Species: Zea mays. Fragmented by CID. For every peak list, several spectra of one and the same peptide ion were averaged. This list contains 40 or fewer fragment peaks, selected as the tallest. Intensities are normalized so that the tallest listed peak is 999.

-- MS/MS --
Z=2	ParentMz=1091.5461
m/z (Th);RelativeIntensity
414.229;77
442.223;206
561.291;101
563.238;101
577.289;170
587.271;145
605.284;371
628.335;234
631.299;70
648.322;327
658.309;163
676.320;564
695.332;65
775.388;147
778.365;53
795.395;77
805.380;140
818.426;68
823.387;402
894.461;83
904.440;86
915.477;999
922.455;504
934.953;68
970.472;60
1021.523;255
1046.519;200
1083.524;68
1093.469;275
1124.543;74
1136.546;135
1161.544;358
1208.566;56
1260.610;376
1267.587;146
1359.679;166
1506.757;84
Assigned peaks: 561.291 -> y5, 648.322 -> y6 +S, 818.426 -> y8 +GL, 915.477 -> y9 +P, 1046.519 -> y10 +M, 1161.544 -> y11 +D, 1260.610 -> y12 +V, 1359.679 -> y13 +V, 1506.757 -> y14 +F, 934.953 -> y18++, 970.472 -> y19++ +A, 442.223 -> b5, 605.284 -> b6 +Y, 676.320 -> b7 +A, 823.387 -> b8 +F, 922.455 -> b9 +V, 1021.523 -> b10 +V, 1136.546 -> b11 +D, 1267.587 -> b12 +M, 631.299 -> y6-NH3, 587.271 -> b6-H2O, 658.309 -> b7-H2O, 805.380 -> b8-H2O, 904.440 -> b9-H2O, 414.229 -> a5, 577.289 -> a6, 795.395 -> a8, 894.461 -> a9
Suggested sequence: ELAGAYAFVVDMPGLSTGDIR - confident
Modified residues: none; Elemental formula: C97H152N24O31S; Monoisotopic mass: 2181.0776 Da; Matched intensity: 86%; Cleavages seen: 13 of 20; Protein match: 17.0 kDa class II heat shock protein (HSP18, Q08275); Location: 52-72; Organism: Zea mays